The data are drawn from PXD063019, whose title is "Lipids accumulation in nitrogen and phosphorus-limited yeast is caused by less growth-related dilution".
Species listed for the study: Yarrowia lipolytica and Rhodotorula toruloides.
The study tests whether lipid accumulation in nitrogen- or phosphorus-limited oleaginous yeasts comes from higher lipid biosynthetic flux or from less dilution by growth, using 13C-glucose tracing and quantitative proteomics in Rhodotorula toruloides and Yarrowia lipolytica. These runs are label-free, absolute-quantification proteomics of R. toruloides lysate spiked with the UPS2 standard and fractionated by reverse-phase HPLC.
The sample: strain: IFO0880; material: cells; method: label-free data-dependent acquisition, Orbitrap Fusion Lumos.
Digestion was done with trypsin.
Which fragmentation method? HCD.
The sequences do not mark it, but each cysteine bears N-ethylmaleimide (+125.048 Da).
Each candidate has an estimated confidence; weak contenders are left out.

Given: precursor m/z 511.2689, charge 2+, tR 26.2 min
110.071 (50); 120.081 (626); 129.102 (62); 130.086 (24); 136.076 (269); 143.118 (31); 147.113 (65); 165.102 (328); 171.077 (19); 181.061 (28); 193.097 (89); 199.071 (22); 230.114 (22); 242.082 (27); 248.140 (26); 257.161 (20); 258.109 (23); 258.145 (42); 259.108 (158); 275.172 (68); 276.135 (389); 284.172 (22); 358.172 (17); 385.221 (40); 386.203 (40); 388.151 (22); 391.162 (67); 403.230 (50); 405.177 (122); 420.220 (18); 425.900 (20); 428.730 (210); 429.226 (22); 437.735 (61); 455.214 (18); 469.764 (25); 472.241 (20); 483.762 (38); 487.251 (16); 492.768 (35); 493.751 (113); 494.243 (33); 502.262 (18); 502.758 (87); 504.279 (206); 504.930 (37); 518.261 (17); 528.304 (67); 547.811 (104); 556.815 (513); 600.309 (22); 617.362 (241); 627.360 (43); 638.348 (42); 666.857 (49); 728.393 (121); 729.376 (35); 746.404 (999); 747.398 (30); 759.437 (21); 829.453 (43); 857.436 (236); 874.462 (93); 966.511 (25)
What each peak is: y1 at 147.113 | y2 at 275.172 | y3 at 403.230 | y4 at 504.279 | y5 at 617.362 | y6 at 746.404 | y7 at 874.462 | y7 2+ at 437.735 | b2 at 276.135 | b3 at 405.177 | b4 at 518.261 | y1-H2O at 129.102 | y1-NH3 at 130.086 | y2-H2O at 257.161 | y2-NH3 at 258.145 | y3-H2O at 385.221 | y3-NH3 at 386.203 | y4-NH3 at 487.251 | y6-H2O at 728.393 | y6-NH3 at 729.376 | y7-NH3 at 857.436 | y7-H2O 2+ at 428.730 | y7-NH3 2+ at 429.226 | b2-NH3 at 259.108 | b3-NH3 at 388.151 | a2 at 248.140 | parent-H2O 2+ at 502.262 | parent-NH3 2+ at 502.758 | TQ internal at 230.114 | QE internal at 258.109 | TQQ internal at 358.172 | QELT internal at 472.241 | Imm-F at 120.081
Potential peptides:
1. FQELTQQK | near certain, 99%
Mass error: -0.7 ppm; Intensity explained: 65%; From protein: BY PROTMAP: gi|472583956|gb|EMS21572.1| DNA ligase [Rhodosporidium toruloides NP11] (FGENESH: predicted gene_3.203, A0A0K3CFC3); Species: Rhodotorula toruloides; Neutral mass: 1020.523 Da; Residues the ladder does not order: none